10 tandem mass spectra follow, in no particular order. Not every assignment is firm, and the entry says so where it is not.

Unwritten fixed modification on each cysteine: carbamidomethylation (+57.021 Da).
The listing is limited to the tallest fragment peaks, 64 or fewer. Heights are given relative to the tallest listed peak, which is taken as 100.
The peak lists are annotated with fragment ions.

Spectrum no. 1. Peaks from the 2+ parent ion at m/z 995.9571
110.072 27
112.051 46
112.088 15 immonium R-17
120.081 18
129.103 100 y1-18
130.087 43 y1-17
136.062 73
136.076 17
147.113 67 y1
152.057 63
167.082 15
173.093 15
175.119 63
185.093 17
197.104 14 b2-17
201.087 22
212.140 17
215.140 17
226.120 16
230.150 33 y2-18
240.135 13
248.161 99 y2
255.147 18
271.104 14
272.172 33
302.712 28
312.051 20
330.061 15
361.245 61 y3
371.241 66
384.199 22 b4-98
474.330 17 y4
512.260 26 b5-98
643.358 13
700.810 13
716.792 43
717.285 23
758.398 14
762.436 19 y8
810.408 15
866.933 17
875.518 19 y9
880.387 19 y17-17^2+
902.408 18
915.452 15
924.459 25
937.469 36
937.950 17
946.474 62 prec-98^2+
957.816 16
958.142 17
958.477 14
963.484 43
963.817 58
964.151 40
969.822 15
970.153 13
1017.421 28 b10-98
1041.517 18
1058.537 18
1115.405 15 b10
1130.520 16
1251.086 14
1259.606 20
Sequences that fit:
1. GRTS[+79.9663]QSTSDDIGSGSILTK selected as M+1 (confidence 0.50)
2. GRT[+79.9663]SQSTSDDIGSGSILTK selected as M+1 (confidence 0.15)
3. GRTSQS[+79.9663]TSDDIGSGSILTK selected as M+1 (confidence 0.15)
4. GRTSQSTS[+79.9663]DDIGSGSILTK selected as M+1 (confidence 0.10)
Source protein: DH domain-containing protein (NCU10282, A7UW66)
Location: 1941-1959
Protein's organism: Neurospora crassa

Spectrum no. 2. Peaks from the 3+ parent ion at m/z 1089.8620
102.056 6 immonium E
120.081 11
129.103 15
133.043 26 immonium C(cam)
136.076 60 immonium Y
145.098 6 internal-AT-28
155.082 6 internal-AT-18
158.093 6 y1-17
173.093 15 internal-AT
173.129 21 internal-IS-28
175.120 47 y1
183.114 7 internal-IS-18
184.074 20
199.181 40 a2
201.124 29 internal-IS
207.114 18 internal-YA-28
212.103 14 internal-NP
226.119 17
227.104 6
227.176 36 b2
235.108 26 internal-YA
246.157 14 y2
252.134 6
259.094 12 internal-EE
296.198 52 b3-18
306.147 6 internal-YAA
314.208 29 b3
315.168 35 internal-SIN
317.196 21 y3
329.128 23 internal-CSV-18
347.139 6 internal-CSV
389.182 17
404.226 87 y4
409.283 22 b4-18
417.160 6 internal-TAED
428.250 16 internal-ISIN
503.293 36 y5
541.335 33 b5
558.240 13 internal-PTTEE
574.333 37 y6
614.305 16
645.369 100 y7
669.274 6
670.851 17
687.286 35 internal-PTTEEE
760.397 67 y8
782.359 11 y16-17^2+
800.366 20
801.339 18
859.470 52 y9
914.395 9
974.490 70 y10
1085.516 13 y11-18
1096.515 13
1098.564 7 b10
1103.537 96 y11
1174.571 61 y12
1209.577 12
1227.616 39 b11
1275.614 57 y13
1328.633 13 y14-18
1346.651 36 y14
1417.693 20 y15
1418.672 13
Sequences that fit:
1. LISINPTTEEEICSVYAATAEDVDAAVSAAR selected as M+1 (confidence 0.99)
PTMs: only the fixed ones
Molecular formula: C138H224N36O53S
Calculated mass: 3265.5660 Da
Explained intensity: 87%
Bonds covered: 20 of 30
Source protein: aldehyde dehydrogenase (NAD(+)) (NCU00378, Q7RYT1)
Location: 85-115
Protein's organism: Neurospora crassa

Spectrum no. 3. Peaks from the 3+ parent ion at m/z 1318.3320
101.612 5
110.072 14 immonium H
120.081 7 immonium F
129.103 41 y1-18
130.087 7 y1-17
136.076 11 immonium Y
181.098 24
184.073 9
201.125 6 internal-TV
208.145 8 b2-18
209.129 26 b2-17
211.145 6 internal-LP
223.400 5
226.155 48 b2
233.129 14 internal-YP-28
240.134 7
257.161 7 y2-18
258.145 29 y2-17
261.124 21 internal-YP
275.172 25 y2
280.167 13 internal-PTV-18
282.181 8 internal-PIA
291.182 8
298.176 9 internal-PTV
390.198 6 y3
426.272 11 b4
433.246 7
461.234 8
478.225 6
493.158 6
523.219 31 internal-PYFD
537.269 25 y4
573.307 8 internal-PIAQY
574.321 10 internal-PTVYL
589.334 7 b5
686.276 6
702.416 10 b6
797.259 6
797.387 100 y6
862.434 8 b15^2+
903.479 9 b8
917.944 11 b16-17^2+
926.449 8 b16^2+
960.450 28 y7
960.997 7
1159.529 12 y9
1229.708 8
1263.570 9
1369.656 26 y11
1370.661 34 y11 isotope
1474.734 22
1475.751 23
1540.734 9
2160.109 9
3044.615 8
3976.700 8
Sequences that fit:
1. KPTVYLSNPTWANHNQIFSNVGLPIAQYPYFDQK selected as M+2 (confidence 0.55)
2. KPTVYLSNPTWANHNQIFSN[+0.9840]VGLPIAQYPYFDQK selected as M+1 (confidence 0.30)
Source protein: Aspartate aminotransferase (NCU07941, Q7S9X7)
Location: 197-230
Protein's organism: Neurospora crassa

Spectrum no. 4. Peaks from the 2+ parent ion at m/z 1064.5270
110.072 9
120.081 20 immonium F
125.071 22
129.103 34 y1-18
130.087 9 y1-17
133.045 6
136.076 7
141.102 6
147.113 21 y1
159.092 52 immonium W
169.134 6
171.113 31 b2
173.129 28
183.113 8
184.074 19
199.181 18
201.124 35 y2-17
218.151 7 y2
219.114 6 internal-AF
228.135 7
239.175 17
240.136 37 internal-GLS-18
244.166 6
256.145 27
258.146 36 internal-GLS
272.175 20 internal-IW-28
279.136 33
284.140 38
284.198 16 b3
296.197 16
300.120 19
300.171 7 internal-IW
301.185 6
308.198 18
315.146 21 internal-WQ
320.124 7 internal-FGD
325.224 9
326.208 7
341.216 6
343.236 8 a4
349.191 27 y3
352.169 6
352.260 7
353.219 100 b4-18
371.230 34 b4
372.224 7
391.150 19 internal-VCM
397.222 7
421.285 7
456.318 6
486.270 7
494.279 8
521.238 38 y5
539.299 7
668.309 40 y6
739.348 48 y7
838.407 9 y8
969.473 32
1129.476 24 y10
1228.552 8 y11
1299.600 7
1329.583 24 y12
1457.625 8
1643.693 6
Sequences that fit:
1. IGLSIWQTVCMVAFGDMAK selected as M+1 (confidence 0.98)
PTMs: only the fixed ones
Molecular formula: C95H151N23O26S3
Calculated mass: 2126.0363 Da
Explained intensity: 62%
Bonds covered: 13 of 18
Source protein: Mitochondrial DNA replication protein YHM2 (NCU01689, V5INK3)
Location: 283-301
Protein's organism: Neurospora crassa

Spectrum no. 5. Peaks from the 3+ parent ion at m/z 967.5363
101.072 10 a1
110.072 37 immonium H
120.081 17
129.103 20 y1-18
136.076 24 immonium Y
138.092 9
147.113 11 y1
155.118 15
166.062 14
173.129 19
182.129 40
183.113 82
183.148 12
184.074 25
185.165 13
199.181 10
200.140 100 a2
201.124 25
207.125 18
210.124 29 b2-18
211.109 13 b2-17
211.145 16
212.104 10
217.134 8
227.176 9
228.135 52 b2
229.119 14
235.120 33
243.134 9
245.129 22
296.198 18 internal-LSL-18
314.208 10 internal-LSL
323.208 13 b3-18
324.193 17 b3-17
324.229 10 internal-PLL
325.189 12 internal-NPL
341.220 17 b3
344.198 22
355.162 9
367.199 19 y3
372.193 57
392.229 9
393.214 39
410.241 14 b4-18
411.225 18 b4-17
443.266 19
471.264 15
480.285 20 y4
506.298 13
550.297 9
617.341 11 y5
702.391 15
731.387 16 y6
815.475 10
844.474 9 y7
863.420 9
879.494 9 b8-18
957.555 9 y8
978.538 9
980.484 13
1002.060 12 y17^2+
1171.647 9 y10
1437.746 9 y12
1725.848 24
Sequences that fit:
1. QVLSLLENPLLLEHEDVLINHLGYK selected as M+1 (confidence 0.98)
PTMs: none
Molecular formula: C133H215N33O39
Calculated mass: 2898.5855 Da
Explained intensity: 44%
Bonds covered: 12 of 24
Source protein: Glutamate pyruvate transaminase (ala, Q7RZ96)
Location: 153-177
Protein's organism: Neurospora crassa

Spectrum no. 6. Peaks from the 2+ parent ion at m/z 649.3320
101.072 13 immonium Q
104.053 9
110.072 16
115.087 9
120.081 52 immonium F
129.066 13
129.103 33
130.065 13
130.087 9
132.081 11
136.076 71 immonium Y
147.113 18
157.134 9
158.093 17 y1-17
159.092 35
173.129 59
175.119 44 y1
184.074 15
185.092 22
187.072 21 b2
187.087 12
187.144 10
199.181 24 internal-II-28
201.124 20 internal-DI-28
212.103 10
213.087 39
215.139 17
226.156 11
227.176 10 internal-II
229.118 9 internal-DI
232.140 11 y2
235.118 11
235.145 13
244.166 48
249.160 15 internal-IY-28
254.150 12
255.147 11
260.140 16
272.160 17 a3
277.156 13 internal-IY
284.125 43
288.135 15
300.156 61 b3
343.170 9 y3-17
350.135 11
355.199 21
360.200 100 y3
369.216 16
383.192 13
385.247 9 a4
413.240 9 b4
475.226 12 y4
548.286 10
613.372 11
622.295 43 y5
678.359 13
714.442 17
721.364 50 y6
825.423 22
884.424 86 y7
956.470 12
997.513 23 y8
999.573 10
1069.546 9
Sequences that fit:
1. ADIIYVFDQGR selected as M+1 (confidence 0.99)
PTMs: none
Molecular formula: C59H89N15O18
Calculated mass: 1295.6510 Da
Explained intensity: 51%
Bonds covered: 9 of 10
Source protein: Multidrug resistance protein MDR (NCU07546, Q7RVS1)
Location: 1298-1308
Protein's organism: Neurospora crassa

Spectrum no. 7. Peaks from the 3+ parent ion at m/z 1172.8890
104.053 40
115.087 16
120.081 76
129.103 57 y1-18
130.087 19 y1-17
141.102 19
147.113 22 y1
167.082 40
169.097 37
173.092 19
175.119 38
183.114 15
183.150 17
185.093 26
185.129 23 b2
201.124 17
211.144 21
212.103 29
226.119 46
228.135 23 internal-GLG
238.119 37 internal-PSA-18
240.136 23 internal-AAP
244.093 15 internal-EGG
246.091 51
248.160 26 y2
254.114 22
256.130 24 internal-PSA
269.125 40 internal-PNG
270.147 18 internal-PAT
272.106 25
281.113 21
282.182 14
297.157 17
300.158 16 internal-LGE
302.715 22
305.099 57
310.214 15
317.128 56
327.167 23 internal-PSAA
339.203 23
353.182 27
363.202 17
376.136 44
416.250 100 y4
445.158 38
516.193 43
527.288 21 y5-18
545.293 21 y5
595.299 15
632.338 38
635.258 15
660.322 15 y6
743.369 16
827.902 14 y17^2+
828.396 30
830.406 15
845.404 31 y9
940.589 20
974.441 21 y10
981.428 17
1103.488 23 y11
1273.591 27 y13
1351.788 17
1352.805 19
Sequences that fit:
1. ALLGEVEGLS[+79.9663]LEDQPSAAPNGLGLEEGGADEPATK selected as M+2 (confidence 0.75)
2. ALLGEVEGLSLEDQPS[+79.9663]AAPNGLGLEEGGADEPATK selected as M+2 (confidence 0.10)
Source protein: Coatomer subunit alpha (NCU10066, Q7S028)
Location: 833-867
Protein's organism: Neurospora crassa

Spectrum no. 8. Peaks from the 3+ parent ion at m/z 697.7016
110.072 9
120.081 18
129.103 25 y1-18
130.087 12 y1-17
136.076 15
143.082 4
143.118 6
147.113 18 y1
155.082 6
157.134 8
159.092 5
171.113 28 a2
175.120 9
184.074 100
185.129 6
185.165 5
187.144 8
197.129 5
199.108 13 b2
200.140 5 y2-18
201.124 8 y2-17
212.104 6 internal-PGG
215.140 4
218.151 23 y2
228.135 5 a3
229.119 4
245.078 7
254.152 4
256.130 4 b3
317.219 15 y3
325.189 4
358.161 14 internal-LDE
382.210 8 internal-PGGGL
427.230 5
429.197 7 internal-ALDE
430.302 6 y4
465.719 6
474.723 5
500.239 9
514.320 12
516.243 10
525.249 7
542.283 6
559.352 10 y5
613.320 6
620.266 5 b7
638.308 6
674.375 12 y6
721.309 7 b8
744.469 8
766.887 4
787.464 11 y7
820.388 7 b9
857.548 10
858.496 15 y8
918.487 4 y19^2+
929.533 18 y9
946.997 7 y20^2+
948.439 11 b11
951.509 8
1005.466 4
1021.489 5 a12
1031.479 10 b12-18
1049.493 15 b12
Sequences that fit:
1. TPGGGLDTVAGTIAALDEIVAK plus a sodium ion in place of a proton (+21.982 Da), site not determined (confidence 0.90)
Source protein: Protein disulfide-isomerase erp38 (erp38, Q92249)
Location: 255-276
Protein's organism: Neurospora crassa

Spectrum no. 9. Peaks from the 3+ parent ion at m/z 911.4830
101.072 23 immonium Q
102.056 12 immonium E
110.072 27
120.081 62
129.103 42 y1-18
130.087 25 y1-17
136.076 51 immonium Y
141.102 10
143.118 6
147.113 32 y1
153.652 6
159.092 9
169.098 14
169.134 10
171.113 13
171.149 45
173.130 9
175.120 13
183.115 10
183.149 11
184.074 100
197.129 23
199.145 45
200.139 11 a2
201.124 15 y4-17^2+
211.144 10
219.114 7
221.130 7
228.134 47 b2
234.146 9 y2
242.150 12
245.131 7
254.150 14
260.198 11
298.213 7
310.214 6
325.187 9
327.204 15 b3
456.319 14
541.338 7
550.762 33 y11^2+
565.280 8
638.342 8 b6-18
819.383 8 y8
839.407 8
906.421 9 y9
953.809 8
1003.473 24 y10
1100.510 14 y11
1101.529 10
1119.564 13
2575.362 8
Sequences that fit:
1. LNVVETLYQILTGVSPPSGNDDLASK selected as M+2 (confidence 0.90)
PTMs: none
Molecular formula: C120H196N30O42
Calculated mass: 2729.4123 Da
Explained intensity: 39%
Bonds covered: 8 of 25
Source protein: HECT-type E3 ubiquitin transferase (NCU09866, V5IM79)
Location: 623-648
Protein's organism: Neurospora crassa

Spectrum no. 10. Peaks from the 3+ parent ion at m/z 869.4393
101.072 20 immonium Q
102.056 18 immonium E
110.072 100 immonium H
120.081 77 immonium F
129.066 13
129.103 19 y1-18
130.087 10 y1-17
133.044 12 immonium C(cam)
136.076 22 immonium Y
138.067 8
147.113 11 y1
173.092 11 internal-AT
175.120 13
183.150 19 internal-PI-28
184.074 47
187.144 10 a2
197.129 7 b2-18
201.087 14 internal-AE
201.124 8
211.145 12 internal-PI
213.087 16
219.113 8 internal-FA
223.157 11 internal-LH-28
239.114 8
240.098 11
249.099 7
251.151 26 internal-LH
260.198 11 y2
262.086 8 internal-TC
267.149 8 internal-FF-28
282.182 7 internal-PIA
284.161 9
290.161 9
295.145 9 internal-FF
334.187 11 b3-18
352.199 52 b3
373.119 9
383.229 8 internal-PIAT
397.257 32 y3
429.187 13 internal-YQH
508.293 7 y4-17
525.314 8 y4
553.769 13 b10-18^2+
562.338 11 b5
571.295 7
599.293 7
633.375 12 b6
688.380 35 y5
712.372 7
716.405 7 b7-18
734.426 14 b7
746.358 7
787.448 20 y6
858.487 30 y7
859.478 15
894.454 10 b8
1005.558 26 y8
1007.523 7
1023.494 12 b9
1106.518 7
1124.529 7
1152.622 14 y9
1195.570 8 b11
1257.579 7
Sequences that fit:
1. TLHPIATCETAEQFFAVYQHLK selected as M+2 (confidence 0.98)
PTMs: only the fixed ones
Molecular formula: C119H178N30O34S
Calculated mass: 2603.2842 Da
Explained intensity: 78%
Bonds covered: 16 of 21
Source protein: Translation initiation factor eIF4E3 (NCU09546, Q7S2B5)
Location: 178-199
Protein's organism: Neurospora crassa

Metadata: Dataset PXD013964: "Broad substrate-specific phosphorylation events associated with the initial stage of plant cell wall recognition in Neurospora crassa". In terms of species, the sample is from Neurospora crassa. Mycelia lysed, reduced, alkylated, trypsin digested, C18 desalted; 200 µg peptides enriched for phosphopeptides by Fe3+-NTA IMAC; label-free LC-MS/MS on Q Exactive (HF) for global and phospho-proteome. Proteins were digested with trypsin.